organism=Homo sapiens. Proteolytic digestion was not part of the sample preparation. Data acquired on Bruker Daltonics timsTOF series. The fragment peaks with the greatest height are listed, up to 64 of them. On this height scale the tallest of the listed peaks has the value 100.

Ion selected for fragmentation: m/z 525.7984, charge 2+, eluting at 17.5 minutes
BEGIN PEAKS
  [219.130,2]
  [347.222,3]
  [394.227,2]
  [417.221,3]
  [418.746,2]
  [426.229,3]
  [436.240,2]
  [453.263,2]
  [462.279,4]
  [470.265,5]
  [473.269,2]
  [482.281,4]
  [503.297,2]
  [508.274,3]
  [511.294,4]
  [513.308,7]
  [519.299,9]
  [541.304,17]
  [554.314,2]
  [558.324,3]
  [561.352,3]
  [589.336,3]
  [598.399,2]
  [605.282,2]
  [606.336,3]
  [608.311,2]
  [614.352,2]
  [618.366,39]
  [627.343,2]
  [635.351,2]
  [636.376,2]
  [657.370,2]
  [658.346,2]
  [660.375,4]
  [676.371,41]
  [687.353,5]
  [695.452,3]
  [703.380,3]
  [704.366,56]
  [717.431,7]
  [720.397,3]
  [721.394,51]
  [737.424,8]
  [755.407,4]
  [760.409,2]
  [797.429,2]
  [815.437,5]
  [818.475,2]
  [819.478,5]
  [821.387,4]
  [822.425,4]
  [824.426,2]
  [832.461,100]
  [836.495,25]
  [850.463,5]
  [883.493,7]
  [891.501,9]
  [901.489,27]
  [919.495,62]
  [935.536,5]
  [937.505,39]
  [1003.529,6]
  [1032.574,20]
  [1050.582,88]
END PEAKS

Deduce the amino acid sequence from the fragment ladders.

With m/z 525.7984 and charge 2+, the precursor has a neutral mass of 1049.582 Da.

The y-ion series, read from the C-terminus, with a start of 19.018 (water plus a proton):
y2 219.130: +200.112 = a gap (could be L/I + S, or T + V, in either order)
y3 347.222: +128.092 = K
y(n) 737.424: +390.202 = a stretch of undetermined residues
y(n) 836.495: +99.071 = V
Gap from the last y ion to MH+: 214.09 = a gap (could be D + V, in either order)

From the N-terminus, the b series, with one proton (1.007) as its origin:
b(n) 470.265: +469.258 = a stretch of undetermined residues
b(n) 541.304: +71.039 = A
b(n) 704.366: +163.062 = Y
b(n) 832.461: +128.095 = K
b(n) 919.495: +87.034 = S
From the last b ion to the whole peptide (MH+, less water): 113.08 = L/I

Given the precursor mass, the b ion at 470.265 and the y ion at 737.424 break bonds that are 156.09 apart: R

Partial sequence: {214.09}VRAYKSL. Each L may be isoleucine.

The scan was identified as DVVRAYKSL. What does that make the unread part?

- DV: calculated 214.095, observed 214.09
Its calculated mass is 1049.587 Da, and the precursor gives 1049.582.

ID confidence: 0.99
Peaks accounted for:
| m/z | ion |
|---|---|
| 219.130 | y2 |
| 347.222 | y3 |
| 418.746 | y7^2+ |
| 470.265 | b4 |
| 513.308 | a5 |
| 519.299 | int. RAYK |
| 541.304 | b5 |
| 676.371 | a6 |
| 687.353 | b6-17 |
| 704.366 | b6 |
| 720.397 | y6-17 |
| 737.424 | y6 |
| 815.437 | b7-17 |
| 818.475 | y7-18 |
| 819.478 | y7-17 |
| 832.461 | b7 |
| 836.495 | y7 |
| 891.501 | a8 |
| 901.489 | b8-18 |
| 919.495 | b8 |
| 935.536 | y8 |
| 1050.582 | parent |